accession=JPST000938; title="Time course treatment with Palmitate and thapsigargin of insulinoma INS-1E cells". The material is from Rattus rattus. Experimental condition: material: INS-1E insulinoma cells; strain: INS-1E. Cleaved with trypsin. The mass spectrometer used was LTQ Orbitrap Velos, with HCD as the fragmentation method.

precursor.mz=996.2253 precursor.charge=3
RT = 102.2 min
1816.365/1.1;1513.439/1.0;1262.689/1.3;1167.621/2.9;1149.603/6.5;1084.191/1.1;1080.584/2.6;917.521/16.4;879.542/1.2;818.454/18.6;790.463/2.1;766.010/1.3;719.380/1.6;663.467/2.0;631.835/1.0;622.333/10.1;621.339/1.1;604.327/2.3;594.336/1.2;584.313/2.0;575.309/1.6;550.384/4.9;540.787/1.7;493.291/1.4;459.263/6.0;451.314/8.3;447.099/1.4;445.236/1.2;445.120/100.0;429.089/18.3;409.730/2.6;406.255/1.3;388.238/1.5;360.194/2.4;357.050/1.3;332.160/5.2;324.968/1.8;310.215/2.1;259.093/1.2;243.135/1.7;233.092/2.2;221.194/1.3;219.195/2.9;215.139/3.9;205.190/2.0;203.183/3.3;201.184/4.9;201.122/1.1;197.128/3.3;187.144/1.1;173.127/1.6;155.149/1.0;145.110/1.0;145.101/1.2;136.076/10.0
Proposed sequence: [iTRAQ8plex]-TSEPVVYSLITLLEEESEIVK[iTRAQ8plex]
Chance of being right: 99%
Elemental formula: C121[13C]14H224N28[15N]2O44 | Share of listed intensity explained: 35% | Bond coverage: 12 of 20 | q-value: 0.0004 | Protein: RNA helicase (Dhx57, A0A0G2JZH9) | Position in protein: 501-521 | Neutral mass: 2985.654 Da | Residues whose order the peaks leave open: L9-E16, S17-E18
Annotated peaks:
* 136.076 = immonium Y
* 406.255 = b1
* 451.314 = y1
* 459.263 = int PVVY
* 493.291 = b2
* 550.384 = y2
* 594.336 = a3
* 604.327 = b3-H2O
* 622.333 = b3
* 663.467 = y3
* 719.380 = b4
* 790.463 = a5
* 818.454 = b5
* 879.542 = y5
* 917.521 = b6
* 1080.584 = b7
* 1149.603 = b8-H2O
* 1167.621 = b8
* 1262.689 = b9-H2O